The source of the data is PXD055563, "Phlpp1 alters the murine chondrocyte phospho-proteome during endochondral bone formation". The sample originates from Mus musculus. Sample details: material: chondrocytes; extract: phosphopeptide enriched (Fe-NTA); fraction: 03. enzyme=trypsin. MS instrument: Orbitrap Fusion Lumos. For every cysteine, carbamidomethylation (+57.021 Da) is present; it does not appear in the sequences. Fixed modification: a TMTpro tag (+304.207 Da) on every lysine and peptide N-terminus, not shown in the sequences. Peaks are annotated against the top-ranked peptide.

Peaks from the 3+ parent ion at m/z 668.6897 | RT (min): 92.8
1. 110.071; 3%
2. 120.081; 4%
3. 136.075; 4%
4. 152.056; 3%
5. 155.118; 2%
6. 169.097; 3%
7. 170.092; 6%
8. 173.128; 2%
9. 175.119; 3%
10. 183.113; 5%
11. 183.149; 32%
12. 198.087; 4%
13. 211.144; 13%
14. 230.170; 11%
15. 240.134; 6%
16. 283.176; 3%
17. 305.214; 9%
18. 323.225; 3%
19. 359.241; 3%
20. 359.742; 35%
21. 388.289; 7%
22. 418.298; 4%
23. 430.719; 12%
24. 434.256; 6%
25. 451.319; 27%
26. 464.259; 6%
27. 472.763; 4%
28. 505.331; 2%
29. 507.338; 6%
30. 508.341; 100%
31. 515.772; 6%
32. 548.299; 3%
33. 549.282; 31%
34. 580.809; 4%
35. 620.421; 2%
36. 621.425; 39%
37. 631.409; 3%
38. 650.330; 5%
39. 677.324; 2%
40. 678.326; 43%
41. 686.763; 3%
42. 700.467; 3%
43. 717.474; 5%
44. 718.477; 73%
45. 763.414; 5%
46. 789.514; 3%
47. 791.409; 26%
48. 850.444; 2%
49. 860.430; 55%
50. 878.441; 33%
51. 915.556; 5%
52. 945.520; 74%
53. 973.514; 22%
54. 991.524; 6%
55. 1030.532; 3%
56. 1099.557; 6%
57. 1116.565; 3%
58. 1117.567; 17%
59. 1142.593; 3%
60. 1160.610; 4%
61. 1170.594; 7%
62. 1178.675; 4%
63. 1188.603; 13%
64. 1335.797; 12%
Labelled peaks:
  451.319 y1
  508.341 y2
  621.425 y3
  718.477 y4
  359.742 y4++
  789.514 y5
  434.256 b1
  549.282 b2
  678.326 b3
  791.409 b4
  878.441 b5
  991.524 b6
  700.467 y4-H2O
  915.556 y7-H3PO4
  860.430 b5-H2O
  973.514 b6-H2O
  1030.532 b7-H2O
  1117.567 b8-H3PO4
  1188.603 b9-H3PO4
  650.330 a3
  763.414 a4
  850.444 a5
  169.097 internal AP
  183.149 internal PL-CO
  211.144 internal PL
  305.214 cleaved tag
Possible identities:
1. EDELSIGS[Phospho]APLGK, 85%
2. EDELS[Phospho]IGSAPLGK, 15%
Molecular formula: C72[13C]14H145N16[15N]4O31P | Mass error: -0.0 ppm | Backbone bonds with an ion: 11 of 12 | Protein's organism: Mus musculus | Observed mass: 2003.047 Da